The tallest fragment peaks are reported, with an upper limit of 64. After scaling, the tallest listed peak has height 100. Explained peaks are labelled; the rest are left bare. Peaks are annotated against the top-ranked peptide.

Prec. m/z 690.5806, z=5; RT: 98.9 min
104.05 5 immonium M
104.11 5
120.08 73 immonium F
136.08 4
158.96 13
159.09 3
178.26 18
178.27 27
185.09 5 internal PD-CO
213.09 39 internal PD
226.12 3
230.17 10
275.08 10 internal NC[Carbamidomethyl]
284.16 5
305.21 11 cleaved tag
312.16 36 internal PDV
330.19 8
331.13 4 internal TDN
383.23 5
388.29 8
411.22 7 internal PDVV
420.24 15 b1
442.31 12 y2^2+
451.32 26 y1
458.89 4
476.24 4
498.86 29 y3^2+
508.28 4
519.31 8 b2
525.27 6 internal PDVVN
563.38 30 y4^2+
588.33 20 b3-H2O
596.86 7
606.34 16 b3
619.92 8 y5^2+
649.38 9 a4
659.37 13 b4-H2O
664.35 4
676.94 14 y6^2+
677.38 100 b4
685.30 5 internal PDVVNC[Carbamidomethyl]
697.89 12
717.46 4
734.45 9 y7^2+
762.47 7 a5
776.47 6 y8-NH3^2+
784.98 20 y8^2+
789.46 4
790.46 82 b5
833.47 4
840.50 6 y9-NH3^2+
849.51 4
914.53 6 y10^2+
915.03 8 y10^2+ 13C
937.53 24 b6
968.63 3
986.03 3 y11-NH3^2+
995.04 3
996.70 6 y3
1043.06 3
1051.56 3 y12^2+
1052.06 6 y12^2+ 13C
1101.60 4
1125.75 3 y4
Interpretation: [TMTpro]-DVSALFPDVVNC[Carbamidomethyl]MQTDNLELK[TMTpro]K[TMTpro]
Est. probability: 0.99
Monoisotopic mass: 3447.8563 Da
Precursor mass error: +3.0 ppm
Bonds covered: 16 of 21
Protein match: AP-1 complex subunit beta-1 (Ap1b1, O35643)
Observed mass: 3447.867 Da
Order taken from the database: P7-V10, N11-C12, M13-Q14

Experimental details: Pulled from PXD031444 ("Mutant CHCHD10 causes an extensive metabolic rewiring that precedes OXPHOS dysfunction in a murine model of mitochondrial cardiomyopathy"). Source organism: Mus musculus. Recorded for this sample: material: heart. Protease: trypsin. Recorded with HCD fragmentation (instrument: Orbitrap Fusion Lumos).